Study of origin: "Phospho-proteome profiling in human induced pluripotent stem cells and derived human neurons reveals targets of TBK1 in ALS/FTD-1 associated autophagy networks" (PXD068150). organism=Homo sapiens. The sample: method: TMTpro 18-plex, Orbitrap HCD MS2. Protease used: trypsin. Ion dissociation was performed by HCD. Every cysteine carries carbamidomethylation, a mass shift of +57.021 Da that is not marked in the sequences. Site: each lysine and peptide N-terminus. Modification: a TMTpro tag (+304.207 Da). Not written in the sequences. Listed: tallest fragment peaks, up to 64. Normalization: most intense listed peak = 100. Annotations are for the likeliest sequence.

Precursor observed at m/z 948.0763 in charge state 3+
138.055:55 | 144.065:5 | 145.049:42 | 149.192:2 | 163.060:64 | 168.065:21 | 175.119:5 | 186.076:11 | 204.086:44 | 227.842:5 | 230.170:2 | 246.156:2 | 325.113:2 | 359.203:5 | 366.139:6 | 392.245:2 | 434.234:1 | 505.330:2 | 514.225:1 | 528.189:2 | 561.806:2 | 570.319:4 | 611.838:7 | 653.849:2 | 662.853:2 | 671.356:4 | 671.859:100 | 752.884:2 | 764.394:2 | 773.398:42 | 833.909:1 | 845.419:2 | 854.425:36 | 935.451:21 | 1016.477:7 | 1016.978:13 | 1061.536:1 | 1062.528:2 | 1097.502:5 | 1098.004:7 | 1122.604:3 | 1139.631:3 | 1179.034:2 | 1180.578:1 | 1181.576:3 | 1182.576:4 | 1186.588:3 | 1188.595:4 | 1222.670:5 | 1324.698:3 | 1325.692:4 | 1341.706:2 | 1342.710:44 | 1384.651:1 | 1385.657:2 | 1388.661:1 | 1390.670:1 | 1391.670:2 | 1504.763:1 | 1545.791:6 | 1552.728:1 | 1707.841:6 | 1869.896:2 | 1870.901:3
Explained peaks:
138.055: oxonium HexNAc fragment
144.065: oxonium HexNAc fragment
168.065: oxonium HexNAc-2H2O
175.119: y1
186.076: oxonium HexNAc-H2O
204.086: oxonium HexNAc
246.156: y2
366.139: oxonium HexHexNAc
392.245: b1
434.234: y4
505.330: b2
528.189: oxonium Hex2HexNAc
570.319: Y0++
671.859: Y1++
773.398: Y2++
854.425: Y3++
935.451: Y4++
1016.477: Y5++
1016.978: Y5++ M+1
1139.631: Y0
1342.710: Y1
1545.791: Y2
1707.841: Y3
1869.896: Y4
1870.901: Y4 M+1
Best candidate: SLSN[+1702.5813]STAR - strong, 90%
Elemental formula: C104[13C]7H189N15[15N]2O67 | Theoretical neutral mass: 2841.2080 Da | Intensity explained: 68% | Measured neutral mass: 2841.207 Da | Order not shown by the fragments: S3-N4, S5-T6